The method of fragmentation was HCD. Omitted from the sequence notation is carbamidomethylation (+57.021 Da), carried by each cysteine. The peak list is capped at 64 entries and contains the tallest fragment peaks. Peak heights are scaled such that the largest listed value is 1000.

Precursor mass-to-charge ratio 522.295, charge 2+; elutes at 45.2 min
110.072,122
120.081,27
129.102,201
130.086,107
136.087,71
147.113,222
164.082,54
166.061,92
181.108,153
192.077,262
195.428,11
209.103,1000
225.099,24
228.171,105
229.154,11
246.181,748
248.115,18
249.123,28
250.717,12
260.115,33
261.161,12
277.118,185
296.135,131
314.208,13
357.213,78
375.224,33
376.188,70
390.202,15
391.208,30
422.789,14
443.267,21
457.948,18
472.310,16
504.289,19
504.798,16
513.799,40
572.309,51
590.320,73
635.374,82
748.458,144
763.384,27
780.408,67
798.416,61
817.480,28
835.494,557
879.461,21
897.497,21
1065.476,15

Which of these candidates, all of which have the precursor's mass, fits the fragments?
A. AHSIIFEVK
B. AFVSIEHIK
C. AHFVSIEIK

Which one? A, AHSIIFEVK.

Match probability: 0.99
Peaks accounted for: 147.113: y1, 246.181: y2, 375.224: y3, 635.374: y5, 748.458: y6, 835.494: y7, 209.103: b2, 296.135: b3, 798.416: b7, 129.102: y1-H2O, 130.086: y1-NH3, 228.171: y2-H2O, 229.154: y2-NH3, 357.213: y3-H2O, 817.480: y7-H2O, 391.208: b4-H2O, 504.289: b5-H2O, 780.408: b7-H2O, 181.108: a2, 225.099: int HS, 249.123: int FE-CO, 261.161: int IF, 277.118: int FE, 314.208: int SII, 376.188: int FEV, 390.202: int IFE, 110.072: immonium H, 120.081: immonium F